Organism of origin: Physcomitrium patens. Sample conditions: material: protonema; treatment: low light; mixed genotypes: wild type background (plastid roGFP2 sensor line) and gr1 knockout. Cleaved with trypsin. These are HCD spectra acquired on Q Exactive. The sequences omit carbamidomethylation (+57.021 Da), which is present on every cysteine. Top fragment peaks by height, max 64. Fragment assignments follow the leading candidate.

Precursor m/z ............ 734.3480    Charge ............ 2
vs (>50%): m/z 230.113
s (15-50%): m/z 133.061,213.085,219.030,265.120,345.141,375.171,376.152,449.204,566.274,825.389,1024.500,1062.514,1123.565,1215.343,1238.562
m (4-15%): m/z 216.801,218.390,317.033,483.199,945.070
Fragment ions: 133.061 (y1 +N) | 230.113 (y2 +P) | 345.141 (y3 +D) | 825.389 (b7) | 1024.500 (b9 +QA) | 1123.565 (b10 +V) | 1238.562 (b11 +D) | 213.085 (y2-NH3) | 483.199 (b4-NH3)
Ranking:
  KPCNPIDQAVDPN [85%]
PTMs: only the fixed ones
Elemental formula: C61H98N18O22S
Explained intensity: 57%
Cleavages seen: 5 of 12
Species: Physcomitrium patens
Specificity: one end was not made by the enzyme
Order not shown by the fragments: K1-D7, Q8-A9